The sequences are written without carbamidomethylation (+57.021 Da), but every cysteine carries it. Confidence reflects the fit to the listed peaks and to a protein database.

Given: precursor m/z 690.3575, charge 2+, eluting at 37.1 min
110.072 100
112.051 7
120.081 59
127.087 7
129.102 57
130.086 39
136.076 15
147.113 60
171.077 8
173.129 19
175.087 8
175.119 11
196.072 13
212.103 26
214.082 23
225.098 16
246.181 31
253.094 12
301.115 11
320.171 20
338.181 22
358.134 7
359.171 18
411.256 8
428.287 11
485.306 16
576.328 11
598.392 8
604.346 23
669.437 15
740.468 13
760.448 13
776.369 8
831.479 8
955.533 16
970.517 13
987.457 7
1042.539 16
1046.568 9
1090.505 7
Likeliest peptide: SIHSFGFPNFVK (probable)
Calculated monoisotopic mass: 1378.7034 Da; Bonds covered: 5 of 11; Species: Homo sapiens; Residues whose order the peaks leave open: S1-H3, S4-F7, P8-N9
Explained peaks:
y1	147.113
y2	246.181
y5	604.346
y9	1042.539
b3	338.181
b7	776.369
b9	987.457
y1-H2O	129.102
y1-NH3	130.086
b3-H2O	320.171
a2	173.129
internal PN	212.103
internal HS	225.098
internal FPN	359.171
immonium H	110.072
immonium F	120.081

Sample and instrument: The material is from Homo sapiens. Conditions of this sample: material: lung tissue; clinical group: lung squamous cell carcinoma tumor; method: label-free LC-MS/MS, Q Exactive, basic reversed-phase fractionation; fraction: bRPLC fraction 04. Digestion of the proteins employed trypsin. MS2 fragmentation method: HCD.